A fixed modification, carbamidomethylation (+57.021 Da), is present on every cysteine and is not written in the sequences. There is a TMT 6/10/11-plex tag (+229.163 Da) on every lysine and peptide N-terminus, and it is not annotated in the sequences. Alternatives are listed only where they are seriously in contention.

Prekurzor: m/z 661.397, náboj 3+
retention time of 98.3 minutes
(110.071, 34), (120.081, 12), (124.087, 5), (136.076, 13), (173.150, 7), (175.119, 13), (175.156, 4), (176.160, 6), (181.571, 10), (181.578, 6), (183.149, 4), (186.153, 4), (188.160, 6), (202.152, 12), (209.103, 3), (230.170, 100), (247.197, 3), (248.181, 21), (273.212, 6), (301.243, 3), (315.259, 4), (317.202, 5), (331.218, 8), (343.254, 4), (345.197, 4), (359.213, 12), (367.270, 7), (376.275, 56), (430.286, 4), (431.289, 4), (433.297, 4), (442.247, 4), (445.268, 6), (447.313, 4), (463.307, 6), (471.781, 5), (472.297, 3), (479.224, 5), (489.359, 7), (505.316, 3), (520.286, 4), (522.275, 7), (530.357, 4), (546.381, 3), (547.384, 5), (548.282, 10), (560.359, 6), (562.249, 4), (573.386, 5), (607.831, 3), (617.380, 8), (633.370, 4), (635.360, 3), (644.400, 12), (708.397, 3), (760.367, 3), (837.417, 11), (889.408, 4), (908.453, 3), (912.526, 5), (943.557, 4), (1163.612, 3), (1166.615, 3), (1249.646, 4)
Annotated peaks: y1 +K at 376.275 | y2^2 +K at 367.270 | y6^2 at 573.386 | b1 +E at 359.213 | b2 +Y at 522.275 | b3 +L at 635.360 | b5 +SD at 837.417 | b6 +A at 908.453 | b9 +LLD at 1249.646 | a1 at 331.218 | Y immonium at 136.076 | tag ion at 230.170
Sequence: EYLSDALLDKK 0.99
Modified residues: only the fixed ones; Chemical formula: C82[13C]12H155N16[15N]3O26; Intensity explained: 42%; Backbone bonds with an ion: 7 of 10; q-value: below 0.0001; Residues whose order the peaks leave open: S4-D5, L7-D9

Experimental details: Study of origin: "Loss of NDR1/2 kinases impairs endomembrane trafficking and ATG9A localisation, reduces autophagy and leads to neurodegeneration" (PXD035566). Derived from Mus musculus. Conditions of this sample: strain: C57BL/6J background; material: hippocampus; time: postnatal day 20; extract: total proteome (phospho-enrichment flow-through), high-pH reversed-phase fraction; tmt mix: 5 control and 5 Ndr1/2 double knockout hippocampi; fraction: high-pH fraction 4. The protease used was trypsin. Setup: Orbitrap Eclipse, HCD.